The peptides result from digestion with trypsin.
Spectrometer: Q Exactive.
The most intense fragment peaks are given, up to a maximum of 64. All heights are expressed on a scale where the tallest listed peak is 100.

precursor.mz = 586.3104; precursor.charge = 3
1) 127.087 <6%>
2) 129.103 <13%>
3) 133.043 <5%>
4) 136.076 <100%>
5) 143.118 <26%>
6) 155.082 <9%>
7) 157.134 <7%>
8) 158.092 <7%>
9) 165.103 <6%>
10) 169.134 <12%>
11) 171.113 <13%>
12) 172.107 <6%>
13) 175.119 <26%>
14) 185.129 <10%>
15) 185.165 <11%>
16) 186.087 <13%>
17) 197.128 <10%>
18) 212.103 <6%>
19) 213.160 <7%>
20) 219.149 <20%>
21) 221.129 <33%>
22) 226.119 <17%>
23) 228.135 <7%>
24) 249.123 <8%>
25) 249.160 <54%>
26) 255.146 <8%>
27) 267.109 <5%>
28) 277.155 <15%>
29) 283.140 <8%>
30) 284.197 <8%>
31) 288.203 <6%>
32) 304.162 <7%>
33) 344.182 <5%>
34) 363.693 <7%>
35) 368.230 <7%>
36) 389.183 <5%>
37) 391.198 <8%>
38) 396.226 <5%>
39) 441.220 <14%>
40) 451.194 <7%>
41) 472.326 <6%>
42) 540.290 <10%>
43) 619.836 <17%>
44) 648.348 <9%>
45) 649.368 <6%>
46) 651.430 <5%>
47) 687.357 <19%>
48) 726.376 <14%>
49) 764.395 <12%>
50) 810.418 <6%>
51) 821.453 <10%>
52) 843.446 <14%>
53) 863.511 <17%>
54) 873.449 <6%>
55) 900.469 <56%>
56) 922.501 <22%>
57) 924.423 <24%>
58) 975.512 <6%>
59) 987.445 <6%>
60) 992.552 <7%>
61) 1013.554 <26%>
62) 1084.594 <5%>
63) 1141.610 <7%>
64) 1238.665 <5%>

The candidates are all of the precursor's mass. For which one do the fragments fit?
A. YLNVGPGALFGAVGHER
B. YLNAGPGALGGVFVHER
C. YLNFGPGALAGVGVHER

Candidate B. The counts of b and y ions that match are 5 for A, 16 for B and 6 for C.

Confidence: 99%
Ions assigned: 127.087 -> int GP-CO; 136.076 -> immonium Y; 143.118 -> int LG-CO; 155.082 -> int GP; 157.134 -> int AL-CO; 158.092 -> y1-NH3; 171.113 -> int LG; 175.119 -> y1; 185.129 -> int AL; 186.087 -> int NA; 212.103 -> int GPG; 226.119 -> int AGP; 228.135 -> int LN; 249.160 -> a2; 267.109 -> int HE; 277.155 -> b2; 283.140 -> int AGPG; 304.162 -> y2; 344.182 -> y5^2; 391.198 -> b3; 396.226 -> int PGALG; 441.220 -> y3; 540.290 -> y4; 619.836 -> y12^2; 648.348 -> y13^2; 687.357 -> y5; 843.446 -> y7; 900.469 -> y8; 1013.554 -> y9; 1084.594 -> y10; 1141.610 -> y11; 1238.665 -> y12